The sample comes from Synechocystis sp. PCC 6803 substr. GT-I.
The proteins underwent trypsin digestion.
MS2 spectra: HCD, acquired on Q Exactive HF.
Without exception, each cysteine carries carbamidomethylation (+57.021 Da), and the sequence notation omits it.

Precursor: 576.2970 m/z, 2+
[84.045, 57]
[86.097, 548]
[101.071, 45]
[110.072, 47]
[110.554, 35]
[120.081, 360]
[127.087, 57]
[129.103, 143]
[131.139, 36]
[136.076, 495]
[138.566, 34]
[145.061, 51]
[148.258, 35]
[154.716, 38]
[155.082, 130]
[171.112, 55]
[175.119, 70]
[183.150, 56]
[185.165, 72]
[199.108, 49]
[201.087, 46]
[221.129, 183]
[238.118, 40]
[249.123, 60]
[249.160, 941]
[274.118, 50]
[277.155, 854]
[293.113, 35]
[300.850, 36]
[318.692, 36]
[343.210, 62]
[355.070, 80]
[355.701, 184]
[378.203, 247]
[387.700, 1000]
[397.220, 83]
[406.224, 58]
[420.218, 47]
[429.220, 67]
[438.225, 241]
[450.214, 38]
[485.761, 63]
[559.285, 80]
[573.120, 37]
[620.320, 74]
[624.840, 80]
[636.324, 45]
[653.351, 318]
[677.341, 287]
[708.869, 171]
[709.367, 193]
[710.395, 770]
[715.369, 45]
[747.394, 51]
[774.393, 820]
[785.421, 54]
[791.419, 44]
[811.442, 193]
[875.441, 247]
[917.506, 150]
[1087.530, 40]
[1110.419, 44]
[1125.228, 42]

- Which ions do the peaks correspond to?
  {"175.119": "y1", "450.214": "y3", "620.320": "y5", "677.341": "y6", "774.393": "y7", "387.700": "y7^2", "875.441": "y8", "438.225": "y8^2", "277.155": "b2", "378.203": "b3", "710.395": "y7-CH4SO", "355.701": "y7-CH4SO^2", "811.442": "y8-CH4SO", "406.224": "y8-CH4SO^2", "429.220": "y8-H2O^2", "485.761": "y9-H2O^2", "249.160": "a2", "127.087": "internal-PG-CO", "155.082": "internal-PG", "171.112": "internal-GL", "199.108": "internal-TP", "84.045": "Imm-Q-NH3", "86.097": "Imm-L/I", "101.071": "Imm-Q", "136.076": "Imm-Y"}

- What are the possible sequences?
  #1 YLTPGGLQM(ox)R | 99%

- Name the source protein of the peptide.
  Phycobiliprotein ApcE (apcE, Q55544), residues 659 to 668.

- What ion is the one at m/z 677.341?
  m/z 677.341 is identified as y6, representing the last 6 residues (GGLQMR), charge 1+.

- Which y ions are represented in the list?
  y1, y3, y5, y6, y7 and y8.